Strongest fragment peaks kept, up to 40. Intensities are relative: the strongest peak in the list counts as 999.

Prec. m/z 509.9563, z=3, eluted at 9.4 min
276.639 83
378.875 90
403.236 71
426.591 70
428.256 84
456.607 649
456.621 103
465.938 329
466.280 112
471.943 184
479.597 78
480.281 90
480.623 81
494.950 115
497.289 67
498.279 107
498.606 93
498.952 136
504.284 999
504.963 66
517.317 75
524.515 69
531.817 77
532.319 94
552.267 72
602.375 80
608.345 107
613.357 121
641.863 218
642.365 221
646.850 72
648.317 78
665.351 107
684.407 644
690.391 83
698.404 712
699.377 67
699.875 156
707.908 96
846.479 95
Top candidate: SNRHGLIRKYGLN, probability 99%
Formula: C66H110N24O18
Mass error: +2.7 ppm
Matched intensity: 44%
Backbone bonds with an ion: 7 of 12
From protein: Small ribosomal subunit protein uS14 (Rps29, P62274)
Observed mass: 1526.847 Da
Residues the ladder does not order: S1-H4, I7-K9
Peaks accounted for: {"517.317": "y9 2+", "552.267": "b5", "276.639": "b5 2+", "665.351": "b6", "531.817": "b9 2+", "613.357": "b10 2+", "641.863": "b11 2+", "698.404": "b12 2+", "846.479": "y7-NH3", "480.281": "y8-NH3 2+", "648.317": "b6-NH3", "504.284": "p-NH3 3+", "532.319": "b9 2+ iso1", "642.365": "b11 2+ iso1"}

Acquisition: Derived from Mus musculus. Sample details: material: liver; extract: endogenous peptide extract. The workflow contained no protease digestion step. For these measurements the instrument was timsTOF HT.